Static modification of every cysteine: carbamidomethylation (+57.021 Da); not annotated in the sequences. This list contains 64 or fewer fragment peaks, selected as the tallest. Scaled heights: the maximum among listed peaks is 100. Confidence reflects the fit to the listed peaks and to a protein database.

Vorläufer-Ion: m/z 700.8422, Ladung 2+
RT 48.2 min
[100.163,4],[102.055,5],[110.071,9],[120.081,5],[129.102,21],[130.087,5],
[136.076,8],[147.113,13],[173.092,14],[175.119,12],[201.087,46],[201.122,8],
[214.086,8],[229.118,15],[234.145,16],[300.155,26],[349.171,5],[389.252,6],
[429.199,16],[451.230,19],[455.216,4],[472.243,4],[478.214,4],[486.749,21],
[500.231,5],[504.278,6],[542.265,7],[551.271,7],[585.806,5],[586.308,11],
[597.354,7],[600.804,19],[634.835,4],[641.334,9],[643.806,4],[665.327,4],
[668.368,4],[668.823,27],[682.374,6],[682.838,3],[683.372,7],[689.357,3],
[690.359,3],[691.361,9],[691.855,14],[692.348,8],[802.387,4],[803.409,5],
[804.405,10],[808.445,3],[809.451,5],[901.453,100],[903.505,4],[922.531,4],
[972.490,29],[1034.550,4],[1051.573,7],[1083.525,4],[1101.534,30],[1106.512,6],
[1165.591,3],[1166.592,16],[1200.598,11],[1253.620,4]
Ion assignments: y1 +R = 175.12, y3 +LT = 389.25, y4 +D = 504.28, y5 +H = 641.33, y6 +Y = 804.41, y7 +P = 901.45, y7^2 = 451.23, y8 +A = 972.49, y8^2 = 486.75, y9 +E = 1101.53, y9^2 = 551.27, y10 +V = 1200.60, y10^2 = 600.80, y11^2 +E = 665.33, b2 +AE = 201.09, b3 +V = 300.16, b4 +E = 429.20, b5 +A = 500.23, y9-H2O = 1083.53, y9-H2O^2 = 542.27, a2 = 173.09, a5 = 472.24, int EV-CO = 201.12, int EV = 229.12, Imm-E = 102.06, Imm-H = 110.07, Imm-Y = 136.08
Possible sequences:
  AEVEAPYHDLTR (99%)
Elemental formula: C61H93N17O21; Share of listed intensity explained: 63%; Bonds covered: 10 of 11; Order taken from the database: L10-T11

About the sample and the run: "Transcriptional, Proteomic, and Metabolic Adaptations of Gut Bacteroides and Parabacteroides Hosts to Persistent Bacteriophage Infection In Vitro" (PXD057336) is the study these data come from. Digestion was done with trypsin. Precursors were fragmented using HCD; instrument: Orbitrap Exploris 480.